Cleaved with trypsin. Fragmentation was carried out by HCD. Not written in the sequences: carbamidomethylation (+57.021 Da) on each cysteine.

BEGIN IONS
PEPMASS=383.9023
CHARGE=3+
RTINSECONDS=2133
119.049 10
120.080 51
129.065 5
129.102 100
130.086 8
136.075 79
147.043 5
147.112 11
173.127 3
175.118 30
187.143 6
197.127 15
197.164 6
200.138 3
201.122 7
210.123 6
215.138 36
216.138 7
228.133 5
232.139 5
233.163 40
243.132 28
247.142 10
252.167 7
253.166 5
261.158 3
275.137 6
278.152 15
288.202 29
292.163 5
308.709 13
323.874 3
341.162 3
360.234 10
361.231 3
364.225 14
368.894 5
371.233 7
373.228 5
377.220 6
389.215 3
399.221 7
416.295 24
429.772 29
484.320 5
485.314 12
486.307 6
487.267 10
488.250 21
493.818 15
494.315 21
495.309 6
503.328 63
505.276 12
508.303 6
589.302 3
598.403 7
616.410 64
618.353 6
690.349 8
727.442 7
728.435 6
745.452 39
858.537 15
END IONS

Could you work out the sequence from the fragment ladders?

Precursor m/z 383.9023 at 3+ works out to 1148.685 Da neutral mass.

From a start of water plus a proton (19.018), the y ions read from the C-terminal end:
y1 175.118: +156.100 = R
y2 288.202: +113.084 = L/I
y3 416.295: +128.093 = K
y4 503.328: +87.033 = S
y5 616.410: +113.082 = L/I
y6 745.452: +129.042 = E
y7 858.537: +113.085 = L/I
Mass difference, last y ion to MH+: 291.16 = a gap consistent with K + Y

The steps fix [291.16]LELSKLR, where a mass stands for residues that they leave open. Read L as L or I.

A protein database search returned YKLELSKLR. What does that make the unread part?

Gap 291.16 -> YK (291.158)
The peptide's calculated mass is 1148.692 Da.

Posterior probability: 99%
Peak labels: 136.075 [imm(Y)] | 173.127 [int LS-28] | 175.118 [y1] | 200.138 [y3-17(2+)] | 201.122 [int LS] | 215.138 [int LE-28] | 243.132 [int LE] | 252.167 [y4(2+)] | 275.137 [b2-17] | 288.202 [y2] | 292.163 [b2] | 308.709 [y5(2+)] | 364.225 [y6-18(2+)] | 373.228 [y6(2+)] | 416.295 [y3] | 429.772 [y7(2+)] | 485.314 [y4-18] | 493.818 [y8(2+)] | 503.328 [y4] | 598.403 [y5-18] | 616.410 [y5] | 727.442 [y6-18] | 745.452 [y6] | 858.537 [y7]